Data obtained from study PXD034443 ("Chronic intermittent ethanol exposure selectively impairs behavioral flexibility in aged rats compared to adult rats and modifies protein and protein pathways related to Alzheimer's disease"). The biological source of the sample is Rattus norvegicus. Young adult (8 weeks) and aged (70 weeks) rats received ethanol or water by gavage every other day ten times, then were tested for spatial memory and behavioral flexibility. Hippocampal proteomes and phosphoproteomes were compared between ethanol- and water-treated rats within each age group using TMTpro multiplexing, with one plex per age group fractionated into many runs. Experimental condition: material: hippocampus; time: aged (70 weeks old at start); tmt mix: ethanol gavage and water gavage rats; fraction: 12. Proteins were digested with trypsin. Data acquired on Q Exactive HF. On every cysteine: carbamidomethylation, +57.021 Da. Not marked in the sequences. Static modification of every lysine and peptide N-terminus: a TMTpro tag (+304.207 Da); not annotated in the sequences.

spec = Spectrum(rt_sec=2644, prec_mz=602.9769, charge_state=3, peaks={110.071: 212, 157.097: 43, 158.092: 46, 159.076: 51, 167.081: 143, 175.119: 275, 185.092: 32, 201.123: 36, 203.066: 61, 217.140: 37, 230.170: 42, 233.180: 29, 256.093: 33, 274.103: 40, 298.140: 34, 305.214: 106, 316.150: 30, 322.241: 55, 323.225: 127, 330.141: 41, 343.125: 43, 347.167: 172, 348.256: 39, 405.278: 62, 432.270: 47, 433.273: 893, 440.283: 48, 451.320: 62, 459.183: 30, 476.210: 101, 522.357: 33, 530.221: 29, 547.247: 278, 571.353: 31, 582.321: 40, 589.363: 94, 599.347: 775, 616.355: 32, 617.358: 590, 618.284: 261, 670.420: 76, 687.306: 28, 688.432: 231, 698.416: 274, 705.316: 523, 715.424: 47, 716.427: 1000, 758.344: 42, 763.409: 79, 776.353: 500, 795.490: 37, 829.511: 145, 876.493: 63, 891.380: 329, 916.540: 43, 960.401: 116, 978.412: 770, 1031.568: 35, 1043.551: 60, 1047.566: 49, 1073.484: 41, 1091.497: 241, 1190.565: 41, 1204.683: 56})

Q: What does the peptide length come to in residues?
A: The peptide is 15 residues long.

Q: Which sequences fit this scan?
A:
  QPSVISDASAAEGDR - 0.99

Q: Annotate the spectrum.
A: int(PS-28) at 157.097, y1-17 at 158.092, int(AS) at 159.076, int(PS-18) at 167.081, y1 at 175.119, int(PS) at 185.092, int(IS) at 201.123, int(SD) at 203.066, int(SDA-18) at 256.093, int(SDA) at 274.103, int(ISD-18) at 298.140, tag ion at 305.214, int(ISD) at 316.150, y3-17 at 330.141, y3 at 347.167, a1 at 405.278, b1 at 433.273, y4-17 at 459.183, y4 at 476.210, y5-17 at 530.221, y5 at 547.247, a3 at 589.363, b3-18 at 599.347, b3 at 617.358, y6 at 618.284, y7-18 at 687.306, a4 at 688.432, b4-18 at 698.416, y7 at 705.316, b4 at 716.427, y8-18 at 758.344, y8 at 776.353, b5 at 829.511, y9 at 891.380, b6 at 916.540, y10-18 at 960.401, y10 at 978.412, b7 at 1031.568, y11-18 at 1073.484, y11 at 1091.497, y12 at 1190.565

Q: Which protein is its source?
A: Kazrin (Kazn, Q5FWS6), residues 321 to 335.